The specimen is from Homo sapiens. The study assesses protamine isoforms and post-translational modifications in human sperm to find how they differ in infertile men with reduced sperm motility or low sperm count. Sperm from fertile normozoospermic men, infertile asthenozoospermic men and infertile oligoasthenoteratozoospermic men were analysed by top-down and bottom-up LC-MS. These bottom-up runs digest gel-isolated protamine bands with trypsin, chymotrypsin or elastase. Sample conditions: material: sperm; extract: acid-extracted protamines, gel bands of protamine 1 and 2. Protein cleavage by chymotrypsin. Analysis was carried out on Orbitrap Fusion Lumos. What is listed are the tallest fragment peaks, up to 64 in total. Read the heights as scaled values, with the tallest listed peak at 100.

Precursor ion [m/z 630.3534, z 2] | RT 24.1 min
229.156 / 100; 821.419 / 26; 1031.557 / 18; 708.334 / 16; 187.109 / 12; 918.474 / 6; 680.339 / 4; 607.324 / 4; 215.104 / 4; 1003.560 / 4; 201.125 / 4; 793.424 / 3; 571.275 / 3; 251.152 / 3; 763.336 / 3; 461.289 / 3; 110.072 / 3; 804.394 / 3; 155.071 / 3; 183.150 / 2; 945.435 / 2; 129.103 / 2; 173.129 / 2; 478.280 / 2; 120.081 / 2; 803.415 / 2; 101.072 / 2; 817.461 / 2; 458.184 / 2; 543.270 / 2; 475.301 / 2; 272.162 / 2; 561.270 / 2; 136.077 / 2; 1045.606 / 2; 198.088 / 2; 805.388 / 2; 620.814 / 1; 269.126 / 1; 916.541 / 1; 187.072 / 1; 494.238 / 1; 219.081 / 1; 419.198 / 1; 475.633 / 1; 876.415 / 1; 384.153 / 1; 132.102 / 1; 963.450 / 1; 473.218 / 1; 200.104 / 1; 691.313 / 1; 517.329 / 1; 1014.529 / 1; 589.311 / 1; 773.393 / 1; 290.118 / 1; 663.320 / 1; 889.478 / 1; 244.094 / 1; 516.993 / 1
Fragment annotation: imm(H) = 110.07; y_1 = 132.10; a_2 = 187.11; b_2 = 215.10; y_2 = 229.16; int(EN) = 244.09; int(LH) = 251.15; int(LHLP) = 461.29; int(NLHL) = 478.28; int(ENLH) = 494.24; b_5 = 571.28; a_6 = 680.34; b_6-NH3 = 691.31; b_6 = 708.33; a_7 = 793.42; b_7-H2O = 803.42; b_7-NH3 = 804.39; b_7-NH3 isotope = 805.39; b_7 = 821.42; b_8 = 918.47; a_9 = 1003.56; b_9-NH3 = 1014.53; b_9 = 1031.56; y_9 = 1045.61
Putative IDs:
- DVENLHLPLPL: firm
PTMs: none; Elemental formula: C58H94N14O17; Explained intensity: 78%; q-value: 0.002; Protein's organism: Bos taurus; Cleavage: one end was not made by the enzyme